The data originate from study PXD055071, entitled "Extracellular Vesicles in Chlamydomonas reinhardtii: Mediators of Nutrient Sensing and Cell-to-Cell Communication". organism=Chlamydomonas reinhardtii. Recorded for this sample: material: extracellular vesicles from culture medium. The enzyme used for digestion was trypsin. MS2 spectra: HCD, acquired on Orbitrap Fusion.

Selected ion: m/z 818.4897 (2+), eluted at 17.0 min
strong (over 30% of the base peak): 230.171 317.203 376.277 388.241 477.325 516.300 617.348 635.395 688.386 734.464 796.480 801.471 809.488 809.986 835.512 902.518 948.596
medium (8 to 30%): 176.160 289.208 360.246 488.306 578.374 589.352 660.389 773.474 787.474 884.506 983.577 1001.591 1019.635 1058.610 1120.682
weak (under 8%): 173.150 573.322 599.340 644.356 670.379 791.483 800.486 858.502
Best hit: [TMT6plex]-SAQTALTVGTTK[TMT6plex], 99%
Formula: C65[13C]8H128N16[15N]2O23
Precursor mass error: +2.4 ppm
Matched intensity: 92%
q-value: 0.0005
Peak labels: 635.395 is y4, 230.171 is tag ion, 688.386 is b5, 809.986 is p-18^2 iso1, 801.471 is b6, 835.512 is y6, 516.300 is b3, 809.488 is p-18^2, 617.348 is b4, 734.464 is y5, 902.518 is b7, 376.277 is y1, 388.241 is b2, 317.203 is b1, 948.596 is y7, 477.325 is y2, 1019.635 is y8, 578.374 is y3, 1001.591 is b8, 983.577 is b8-18, 1120.682 is y9, 488.306 is a3, 360.246 is a2, 589.352 is a4, 884.506 is b7-18, 660.389 is y11^2, 1058.610 is b9, 289.208 is a1, 773.474 is a6, 670.379 is b5-18, 599.340 is b4-18